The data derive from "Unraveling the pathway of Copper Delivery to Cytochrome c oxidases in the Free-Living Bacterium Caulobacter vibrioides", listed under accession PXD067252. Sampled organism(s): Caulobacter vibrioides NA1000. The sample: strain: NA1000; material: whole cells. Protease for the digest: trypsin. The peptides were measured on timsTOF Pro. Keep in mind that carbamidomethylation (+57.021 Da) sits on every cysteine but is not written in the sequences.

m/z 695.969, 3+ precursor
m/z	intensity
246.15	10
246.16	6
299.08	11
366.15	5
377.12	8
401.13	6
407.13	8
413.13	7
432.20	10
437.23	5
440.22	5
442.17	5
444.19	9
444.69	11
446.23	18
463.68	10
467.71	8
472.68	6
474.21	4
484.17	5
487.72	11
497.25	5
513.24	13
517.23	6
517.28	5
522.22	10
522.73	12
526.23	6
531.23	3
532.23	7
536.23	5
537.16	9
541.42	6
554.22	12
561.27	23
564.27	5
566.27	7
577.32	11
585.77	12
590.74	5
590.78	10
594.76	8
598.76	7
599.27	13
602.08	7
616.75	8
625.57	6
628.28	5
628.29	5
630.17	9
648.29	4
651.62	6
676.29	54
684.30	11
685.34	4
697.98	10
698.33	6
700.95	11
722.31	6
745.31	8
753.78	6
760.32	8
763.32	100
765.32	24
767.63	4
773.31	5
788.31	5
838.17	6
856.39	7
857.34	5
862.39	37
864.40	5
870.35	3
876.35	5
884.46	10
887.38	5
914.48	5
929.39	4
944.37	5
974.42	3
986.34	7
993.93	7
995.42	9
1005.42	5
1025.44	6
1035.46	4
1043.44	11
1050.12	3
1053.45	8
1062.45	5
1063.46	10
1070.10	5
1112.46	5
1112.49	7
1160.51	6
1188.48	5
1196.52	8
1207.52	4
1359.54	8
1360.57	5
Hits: {"VGNGHVYCSSYVSDDEAAR": "99%"}
Molecular formula: C86H128N26O33S; Theoretical neutral mass: 2084.8858 Da; Intensity explained: 39%; Organism: Caulobacter vibrioides; Order taken from the database: G2-Y7, E16-A17, A18-R19
Ions assigned: 246.16 (y2) | 446.23 (y4) | 561.27 (y5) | 676.29 (y6) | 763.32 (y7) | 862.39 (y8) | 1025.44 (y9) | 513.24 (y9(2+)) | 1112.49 (y10) | 1359.54 (y12) | 993.93 (y18(2+)) | 887.38 (b8) | 444.19 (b8(2+)) | 974.42 (b9) | 487.72 (b9(2+)) | 531.23 (b10(2+)) | 745.31 (y7-H2O) | 870.35 (b8-NH3) | 1043.44 (b10-H2O) | 522.22 (b10-H2O(2+)) | 876.35 (b16-H2O(2+)) | 366.15 (int(GNGH))